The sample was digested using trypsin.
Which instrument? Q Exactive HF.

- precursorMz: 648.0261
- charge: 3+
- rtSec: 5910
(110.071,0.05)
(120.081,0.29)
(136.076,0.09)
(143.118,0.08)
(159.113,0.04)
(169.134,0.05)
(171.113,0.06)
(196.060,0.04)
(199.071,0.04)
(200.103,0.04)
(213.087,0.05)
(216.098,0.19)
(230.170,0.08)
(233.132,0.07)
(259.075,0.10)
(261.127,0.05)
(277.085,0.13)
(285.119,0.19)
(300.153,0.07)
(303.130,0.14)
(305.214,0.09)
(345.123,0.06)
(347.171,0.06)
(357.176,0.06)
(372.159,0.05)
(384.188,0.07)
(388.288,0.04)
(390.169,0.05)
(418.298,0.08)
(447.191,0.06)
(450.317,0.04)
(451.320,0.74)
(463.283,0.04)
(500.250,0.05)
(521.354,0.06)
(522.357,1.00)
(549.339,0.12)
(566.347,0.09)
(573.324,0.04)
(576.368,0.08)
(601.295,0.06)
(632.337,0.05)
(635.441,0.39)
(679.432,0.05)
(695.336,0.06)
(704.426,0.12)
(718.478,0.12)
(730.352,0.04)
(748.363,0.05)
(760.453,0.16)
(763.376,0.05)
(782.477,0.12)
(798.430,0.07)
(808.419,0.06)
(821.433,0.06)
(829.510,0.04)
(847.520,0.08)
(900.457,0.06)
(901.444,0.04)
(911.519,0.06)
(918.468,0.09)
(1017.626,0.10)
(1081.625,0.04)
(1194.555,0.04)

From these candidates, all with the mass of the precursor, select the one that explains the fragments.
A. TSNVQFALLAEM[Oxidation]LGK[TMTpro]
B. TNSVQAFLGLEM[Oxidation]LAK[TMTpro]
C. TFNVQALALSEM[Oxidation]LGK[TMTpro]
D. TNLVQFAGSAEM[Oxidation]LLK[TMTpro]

Candidate B. Matches among the b and y ions: 4 for A, 11 for B, 1 for C and 3 for D.

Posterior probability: 99%
Fragment annotation:
  522.36 y2
  451.32 y1
  635.44 y3
  120.08 Imm-F
  216.10 b2
  285.12 b3-18
  303.13 b3
  277.09 internal EM[Oxidation]
  782.48 y4
  718.48 y4-64
  1017.63 y7-64
  259.08 internal EM[Oxidation]-18
  918.47 b9
  305.21 whole tag
  143.12 internal LG-28
  847.52 y5-64
  300.15 internal GLE
  233.13 internal M[Oxidation]L-28
  384.19 b4-18
  171.11 internal LG
  347.17 internal QAF
  447.19 internal GLEM[Oxidation]
  601.30 b6
  911.52 y5
  900.46 b9-18
  261.13 internal M[Oxidation]L
  748.36 b7
  372.16 internal LEM[Oxidation]-18
  390.17 internal LEM[Oxidation]
  901.44 b9-17
  200.10 internal QA
  199.07 b2-17
  730.35 b7-18
  1081.63 y7